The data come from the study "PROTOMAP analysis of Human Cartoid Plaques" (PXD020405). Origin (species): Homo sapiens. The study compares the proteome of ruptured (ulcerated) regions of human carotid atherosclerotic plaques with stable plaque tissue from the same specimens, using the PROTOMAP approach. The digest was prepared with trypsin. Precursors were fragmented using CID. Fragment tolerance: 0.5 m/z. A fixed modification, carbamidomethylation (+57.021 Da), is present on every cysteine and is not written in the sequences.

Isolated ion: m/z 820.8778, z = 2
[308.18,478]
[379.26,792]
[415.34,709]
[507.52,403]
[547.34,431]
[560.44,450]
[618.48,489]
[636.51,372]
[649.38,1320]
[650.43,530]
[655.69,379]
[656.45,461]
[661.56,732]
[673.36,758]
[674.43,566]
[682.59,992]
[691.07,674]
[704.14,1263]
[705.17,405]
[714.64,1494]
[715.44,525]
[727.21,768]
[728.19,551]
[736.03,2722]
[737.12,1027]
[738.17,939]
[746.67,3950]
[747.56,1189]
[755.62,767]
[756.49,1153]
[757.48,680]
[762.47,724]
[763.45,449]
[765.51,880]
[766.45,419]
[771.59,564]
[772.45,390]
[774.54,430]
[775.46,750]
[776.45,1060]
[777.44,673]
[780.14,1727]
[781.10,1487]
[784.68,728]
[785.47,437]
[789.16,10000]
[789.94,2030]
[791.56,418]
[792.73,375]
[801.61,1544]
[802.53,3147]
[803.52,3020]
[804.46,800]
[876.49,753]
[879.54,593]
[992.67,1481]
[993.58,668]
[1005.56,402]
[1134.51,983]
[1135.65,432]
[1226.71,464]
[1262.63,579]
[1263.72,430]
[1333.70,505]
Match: VAHAKEENLSM(ox)HQM
Estimated confidence: 98%
PTMs: oxidation on M11
Chemical formula: C67H109N21O23S2
Theoretical neutral mass: 1639.7447 Da
Termini: one end was not made by the enzyme
Stretches of unproven order: S10-M11
Ions assigned:
b3	308.18
b4	379.26
y3	415.34
b5	507.52
b6-18	618.48
b6	636.51
y5	649.38
y5+i	650.43
b12^2	682.59
y12^2	736.03
b13^2	746.67
y6	762.47
y6+i	763.45
b7	765.51
b7+i	766.45
y13^2	771.59
y7	876.49
b8	879.54
b9	992.67
b9+i	993.58
y8	1005.56
y9	1134.51
y9+i	1135.65
b11	1226.71
y10	1262.63
y10+i	1263.72
y11	1333.70